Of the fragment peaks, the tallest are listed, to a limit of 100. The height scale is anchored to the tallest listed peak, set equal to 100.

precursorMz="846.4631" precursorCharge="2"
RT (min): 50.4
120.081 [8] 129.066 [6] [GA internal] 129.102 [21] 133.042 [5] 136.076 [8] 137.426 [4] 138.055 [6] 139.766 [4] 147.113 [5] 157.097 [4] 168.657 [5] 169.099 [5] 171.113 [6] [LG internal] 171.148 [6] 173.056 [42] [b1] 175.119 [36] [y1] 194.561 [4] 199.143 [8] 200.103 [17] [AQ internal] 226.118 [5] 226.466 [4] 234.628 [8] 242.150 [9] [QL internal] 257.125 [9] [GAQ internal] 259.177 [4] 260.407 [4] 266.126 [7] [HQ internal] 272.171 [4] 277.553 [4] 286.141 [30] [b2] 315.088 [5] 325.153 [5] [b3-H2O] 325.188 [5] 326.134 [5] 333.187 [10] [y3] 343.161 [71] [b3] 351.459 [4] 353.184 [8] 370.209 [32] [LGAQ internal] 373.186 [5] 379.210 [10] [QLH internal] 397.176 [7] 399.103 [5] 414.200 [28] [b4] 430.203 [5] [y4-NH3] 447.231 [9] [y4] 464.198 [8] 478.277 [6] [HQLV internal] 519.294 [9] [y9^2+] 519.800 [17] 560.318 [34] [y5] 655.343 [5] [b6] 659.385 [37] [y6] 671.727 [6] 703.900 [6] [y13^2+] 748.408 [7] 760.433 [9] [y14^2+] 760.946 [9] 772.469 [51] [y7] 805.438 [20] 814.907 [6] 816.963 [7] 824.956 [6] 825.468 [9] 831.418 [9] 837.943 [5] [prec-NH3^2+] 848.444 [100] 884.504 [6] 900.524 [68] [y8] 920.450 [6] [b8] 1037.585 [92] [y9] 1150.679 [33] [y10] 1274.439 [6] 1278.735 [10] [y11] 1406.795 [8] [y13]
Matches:
  [+43.0058]-ELGAQLHQLVLNSAR (confidence 99%)
Mods: carbamylation on the N-terminus | Chemical formula: C72H122N24O23 | Calculated mass: 1690.9115 Da | Backbone bonds with an ion: 13 of 14 | From protein: Arf-GAP with coiled-coil, ANK repeat and PH domain-containing protein 1 (ACAP1, Q15027) | Residues: 219-233 | Precursor neutral mass: 1690.912 Da | Order taken from the database: S13-A14

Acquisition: The specimen is from Homo sapiens. Tissue protein digested; peptides fractionated by basic reversed-phase LC into 12 fractions; label-free LC-MS/MS on Q Exactive (data-dependent acquisition), duplicate injections. Experimental condition: material: lung tissue; clinical group: lung squamous cell carcinoma tumor; method: label-free LC-MS/MS, Q Exactive, basic reversed-phase fractionation; fraction: bRPLC fraction 12. Digest: trypsin. The experiment used HCD for fragmentation.